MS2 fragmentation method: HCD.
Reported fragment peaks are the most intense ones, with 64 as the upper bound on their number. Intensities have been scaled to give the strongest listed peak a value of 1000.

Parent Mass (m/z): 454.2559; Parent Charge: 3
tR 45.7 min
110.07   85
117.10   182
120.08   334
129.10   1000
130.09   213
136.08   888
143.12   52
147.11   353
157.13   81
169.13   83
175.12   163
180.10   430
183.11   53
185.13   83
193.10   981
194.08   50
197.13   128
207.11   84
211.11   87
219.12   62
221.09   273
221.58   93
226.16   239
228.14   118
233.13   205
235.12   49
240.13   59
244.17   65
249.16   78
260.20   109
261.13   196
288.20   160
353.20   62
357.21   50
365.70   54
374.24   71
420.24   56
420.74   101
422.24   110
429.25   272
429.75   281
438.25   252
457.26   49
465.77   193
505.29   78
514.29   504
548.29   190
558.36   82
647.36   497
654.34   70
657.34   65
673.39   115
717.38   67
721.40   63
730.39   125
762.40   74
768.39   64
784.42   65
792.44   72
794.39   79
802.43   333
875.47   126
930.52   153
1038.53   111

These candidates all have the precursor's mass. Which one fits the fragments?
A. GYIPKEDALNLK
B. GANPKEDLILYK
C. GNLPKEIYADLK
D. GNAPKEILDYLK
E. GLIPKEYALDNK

Final answer: A, GYIPKEDALNLK. The number of matched b and y ions is 11 for A, 1 for B, 2 for C, 2 for D and 1 for E.

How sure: confident, 99%
Fragment matches:
m/z 129.10: y1-H2O
m/z 193.10: a2
m/z 136.08: immonium Y
m/z 514.29: y9^2
m/z 147.11: y1
m/z 802.43: y7
m/z 221.09: b2
m/z 130.09: y1-NH3
m/z 465.77: y8^2
m/z 930.52: y8
m/z 673.39: y6
m/z 260.20: y2
m/z 558.36: y5
m/z 505.29: y9-H2O^2
m/z 374.24: y3
m/z 244.17: y4^2
m/z 784.42: y7-H2O
m/z 357.21: y3-NH3
m/z 457.26: y8-NH3^2